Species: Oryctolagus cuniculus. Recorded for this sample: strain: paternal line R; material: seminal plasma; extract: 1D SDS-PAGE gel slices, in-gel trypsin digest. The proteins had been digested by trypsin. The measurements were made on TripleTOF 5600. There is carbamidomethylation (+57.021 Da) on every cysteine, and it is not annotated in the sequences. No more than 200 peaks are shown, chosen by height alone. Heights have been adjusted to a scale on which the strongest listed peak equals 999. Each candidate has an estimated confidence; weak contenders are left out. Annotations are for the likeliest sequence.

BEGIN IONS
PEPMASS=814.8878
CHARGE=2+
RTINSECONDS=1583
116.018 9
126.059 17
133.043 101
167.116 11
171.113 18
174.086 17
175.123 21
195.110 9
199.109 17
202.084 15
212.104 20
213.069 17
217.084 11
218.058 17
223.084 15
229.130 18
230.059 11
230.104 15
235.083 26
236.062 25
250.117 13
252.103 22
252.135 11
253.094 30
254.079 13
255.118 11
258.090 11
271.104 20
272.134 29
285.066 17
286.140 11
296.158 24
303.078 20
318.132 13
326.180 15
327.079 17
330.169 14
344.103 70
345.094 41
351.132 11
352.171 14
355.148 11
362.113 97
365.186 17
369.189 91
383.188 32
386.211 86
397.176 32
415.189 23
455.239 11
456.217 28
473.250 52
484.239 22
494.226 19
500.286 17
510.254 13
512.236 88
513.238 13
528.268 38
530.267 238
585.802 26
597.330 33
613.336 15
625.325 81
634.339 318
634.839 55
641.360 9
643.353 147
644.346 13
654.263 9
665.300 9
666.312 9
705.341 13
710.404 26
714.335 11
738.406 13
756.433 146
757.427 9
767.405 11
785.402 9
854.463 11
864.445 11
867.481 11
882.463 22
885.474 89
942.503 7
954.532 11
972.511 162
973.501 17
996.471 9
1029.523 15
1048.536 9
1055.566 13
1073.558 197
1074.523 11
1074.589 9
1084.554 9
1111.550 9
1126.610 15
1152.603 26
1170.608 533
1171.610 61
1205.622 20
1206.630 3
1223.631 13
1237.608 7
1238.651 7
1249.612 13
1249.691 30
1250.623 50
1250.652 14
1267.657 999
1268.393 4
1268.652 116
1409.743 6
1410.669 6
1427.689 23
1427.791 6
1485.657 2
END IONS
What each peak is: C(cam) immonium = 133.043, int. LG = 171.113, a2 = 174.086, int. PT = 199.109, b2 = 202.084, int. PN = 212.104, int. CP = 258.090, y2-NH3 = 272.134, int. PTS = 286.140, int. PPT = 296.158, b3-H2O = 344.103, b3 = 362.113, y3-NH3 = 369.189, y3 = 386.211, y4-H2O = 455.239, y4-NH3 = 456.217, y4 = 473.250, int. PPTSE = 512.236, int. PPTSE 13C = 513.238, y10-H2O++ = 528.268, y5 = 530.267, y11++ = 585.802, y12-H2O++ = 625.325, y12++ = 634.339, y12++ 13C = 634.839, y6 = 643.353, y13-H2O++ = 705.341, y13++ = 714.335, y7 = 756.433, y8-H2O = 867.481, y8 = 885.474, y9 = 972.511, y10-H2O = 1055.566, y10 = 1073.558, y11-H2O = 1152.603, y11 = 1170.608, y11 13C = 1171.610, y12-NH3 = 1250.652, y12 = 1267.657, y12 13C = 1268.652, y13-NH3 = 1410.669, y13 = 1427.689
Putative peptide: NSCPPTSELLGSPNR - 0.99
PTMs: only the fixed ones | Molecular formula: C66H109N21O25S | Precursor mass error: -0.8 ppm | Bond coverage: 11 of 14 | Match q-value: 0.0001 | Observed mass: 1627.761 Da | Residues whose order the peaks leave open: N1-S2, P13-R15